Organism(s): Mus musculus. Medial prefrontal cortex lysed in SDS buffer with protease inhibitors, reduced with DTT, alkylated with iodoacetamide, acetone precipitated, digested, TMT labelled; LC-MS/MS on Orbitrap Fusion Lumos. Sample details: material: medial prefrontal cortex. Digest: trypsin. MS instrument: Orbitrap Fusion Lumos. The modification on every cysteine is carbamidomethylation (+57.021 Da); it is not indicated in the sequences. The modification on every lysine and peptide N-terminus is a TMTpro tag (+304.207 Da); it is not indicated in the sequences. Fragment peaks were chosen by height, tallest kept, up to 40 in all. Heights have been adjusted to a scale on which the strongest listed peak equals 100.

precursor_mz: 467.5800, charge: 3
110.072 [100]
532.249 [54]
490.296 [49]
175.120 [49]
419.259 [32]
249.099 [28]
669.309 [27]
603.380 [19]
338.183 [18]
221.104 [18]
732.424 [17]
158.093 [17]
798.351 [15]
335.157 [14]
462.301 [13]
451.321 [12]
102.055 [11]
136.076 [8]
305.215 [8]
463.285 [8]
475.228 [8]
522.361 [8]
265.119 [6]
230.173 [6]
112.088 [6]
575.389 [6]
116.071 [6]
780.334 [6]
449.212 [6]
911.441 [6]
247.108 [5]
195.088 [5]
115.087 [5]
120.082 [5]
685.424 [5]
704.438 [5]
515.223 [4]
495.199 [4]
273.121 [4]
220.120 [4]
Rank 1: NALEHGGQDR [near certain, 99%]
PTMs: only the fixed ones
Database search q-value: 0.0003
Species: Mus musculus
Residues the ladder does not order: G7-D9
Peak annotations:
immonium E 102.055
immonium H 110.072
immonium R-NH3 112.088
y1-NH3 158.093
y1 175.120
int(HG) 195.088
y2-NH3 273.121
whole tag 305.215
y6^2 335.157
b1 419.259
a2 462.301
y4 475.228
b2 490.296
y5-NH3 515.223
y5 532.249
a3 575.389
b3 603.380
y6 669.309
b4 732.424
y7-H2O 780.334
y7 798.351
y8 911.441